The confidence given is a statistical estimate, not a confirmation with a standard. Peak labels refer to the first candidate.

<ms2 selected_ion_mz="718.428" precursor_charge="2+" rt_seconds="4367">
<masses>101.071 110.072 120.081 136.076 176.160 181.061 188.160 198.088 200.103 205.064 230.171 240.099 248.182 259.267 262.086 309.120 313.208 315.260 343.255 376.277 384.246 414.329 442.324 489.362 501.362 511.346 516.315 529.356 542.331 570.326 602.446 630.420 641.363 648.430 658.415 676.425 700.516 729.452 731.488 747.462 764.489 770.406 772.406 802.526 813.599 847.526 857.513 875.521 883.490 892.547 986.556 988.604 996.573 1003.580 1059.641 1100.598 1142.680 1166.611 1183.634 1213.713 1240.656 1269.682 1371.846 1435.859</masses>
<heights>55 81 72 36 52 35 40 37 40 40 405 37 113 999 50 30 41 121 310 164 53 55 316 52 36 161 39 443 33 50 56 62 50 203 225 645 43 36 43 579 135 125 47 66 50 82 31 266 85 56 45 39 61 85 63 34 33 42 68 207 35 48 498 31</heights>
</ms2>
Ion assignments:
m/z 376.277: y1
m/z 489.362: y2
m/z 602.446: y3
m/z 731.488: y4
m/z 802.526: y5
m/z 988.604: y6
m/z 1059.641: y7
m/z 384.246: b2-CH4SO
m/z 570.326: b3-CH4SO
m/z 641.363: b4-CH4SO
m/z 770.406: b5-CH4SO
m/z 883.490: b6-CH4SO
m/z 996.573: b7-CH4SO
m/z 230.171: intact tag
Peptide: [TMT6plex]-M[Oxidation]AWAELIK[TMT6plex]
Conf.: strong, 90%
Chemical formula: C61[13C]8H112N12[15N]2O16S
Calculated monoisotopic mass: 1434.8311 Da
Explained intensity: 16%
Bonds covered: 7 of 7
Measured neutral mass: 1434.841 Da

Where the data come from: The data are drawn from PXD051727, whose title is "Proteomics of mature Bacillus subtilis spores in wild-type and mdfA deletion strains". The sample is from Bacillus subtilis PY79. Enzymatic digestion was performed using trypsin. Instrument of acquisition: Orbitrap Fusion.